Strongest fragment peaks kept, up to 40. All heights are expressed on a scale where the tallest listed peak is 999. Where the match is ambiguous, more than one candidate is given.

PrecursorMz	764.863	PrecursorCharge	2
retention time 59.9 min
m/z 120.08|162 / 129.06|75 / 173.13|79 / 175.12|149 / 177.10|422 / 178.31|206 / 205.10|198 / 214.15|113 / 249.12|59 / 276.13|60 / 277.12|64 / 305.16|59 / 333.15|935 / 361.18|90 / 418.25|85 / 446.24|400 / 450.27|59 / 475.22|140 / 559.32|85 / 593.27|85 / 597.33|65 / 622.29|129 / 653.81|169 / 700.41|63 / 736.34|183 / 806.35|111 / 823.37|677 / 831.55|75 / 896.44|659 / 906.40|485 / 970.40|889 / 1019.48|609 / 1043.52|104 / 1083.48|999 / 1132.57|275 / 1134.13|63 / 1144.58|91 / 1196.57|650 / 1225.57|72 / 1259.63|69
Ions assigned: 175.12 y1, 361.18 y3, 475.22 y4, 622.29 y5, 736.34 y6, 823.37 y7, 970.40 y8, 1083.48 y9, 1196.57 y10, 205.10 b2, 333.15 b3, 446.24 b4, 559.32 b5, 1225.57 b11, 806.35 y7-NH3, 906.40 y8-CH4SO, 1019.48 y9-CH4SO, 1132.57 y10-CH4SO, 653.81 y11-H2O++, 177.10 a2, 305.16 a3, 276.13 internal FQ, 120.08 immonium F
Candidate sequences:
1. GFQIIM[Oxidation]SNFNGER, 99%
Modified residues: oxidation on M6 | Monoisotopic mass: 1527.7140 Da | Matched intensity: 80% | Bond coverage: 11 of 12 | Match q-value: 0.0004 | Precursor neutral mass: 1527.711 Da

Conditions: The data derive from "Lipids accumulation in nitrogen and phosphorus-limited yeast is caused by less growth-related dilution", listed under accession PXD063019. Species listed for the study: Yarrowia lipolytica and Rhodotorula toruloides. Sample conditions: strain: IFO0880; material: cells; method: label-free data-dependent acquisition, Orbitrap Fusion Lumos. Digestion enzyme: trypsin. Fragmentation type: HCD.